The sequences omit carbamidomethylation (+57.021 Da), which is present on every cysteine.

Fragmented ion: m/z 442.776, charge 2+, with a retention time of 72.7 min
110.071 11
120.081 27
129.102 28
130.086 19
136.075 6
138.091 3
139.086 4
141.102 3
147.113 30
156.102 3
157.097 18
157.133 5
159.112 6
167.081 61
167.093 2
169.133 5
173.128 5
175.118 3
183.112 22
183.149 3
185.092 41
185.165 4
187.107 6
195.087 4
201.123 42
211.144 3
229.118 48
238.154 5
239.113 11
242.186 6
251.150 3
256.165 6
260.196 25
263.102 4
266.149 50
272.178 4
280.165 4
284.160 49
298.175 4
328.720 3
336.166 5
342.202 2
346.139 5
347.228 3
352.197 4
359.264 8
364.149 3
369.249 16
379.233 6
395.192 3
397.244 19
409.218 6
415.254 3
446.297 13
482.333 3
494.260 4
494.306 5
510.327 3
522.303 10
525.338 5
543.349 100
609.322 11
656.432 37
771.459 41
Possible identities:
#1 IDIPSVLK (0.99)
Modified residues: none
Elemental formula: C41H73N9O12
Calculated monoisotopic mass: 883.5379 Da
Share of listed intensity explained: 75%
Backbone bonds with an ion: 7 of 7
From protein: Bm6380 (Bma-mrg-1.2, A0A0K0JMY2)
Residues: 177-184
Organism: Brugia malayi
Neutral mass: 883.537 Da
Matched peaks: [(147.113, "y1"), (260.196, "y2"), (359.264, "y3"), (446.297, "y4"), (543.349, "y5"), (272.178, "y5^2"), (656.432, "y6"), (328.720, "y6^2"), (771.459, "y7"), (229.118, "b2"), (342.202, "b3"), (129.102, "y1-18"), (130.086, "y1-17"), (242.186, "y2-18"), (525.338, "y5-18"), (201.123, "a2"), (157.097, "int(PS-28)"), (159.112, "int(SV-28)"), (167.081, "int(PS-18)"), (183.149, "int(IP-28)"), (185.092, "int(PS)"), (187.107, "int(SV)"), (211.144, "int(IP)"), (266.149, "int(PSV-18)"), (280.165, "int(IPS-18)"), (284.160, "int(PSV)"), (298.175, "int(IPS)"), (397.244, "int(IPSV)")]

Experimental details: The biological material was derived from Brugia malayi. Sample details: material: microfilariae; time: microfilariae; treatment: PNGase F deglycosylation in 18O water; extract: total tryptic peptides (no enrichment). Peptides were generated by digestion with trypsin. The instrument in this experiment was Q Exactive; ions were fragmented by HCD.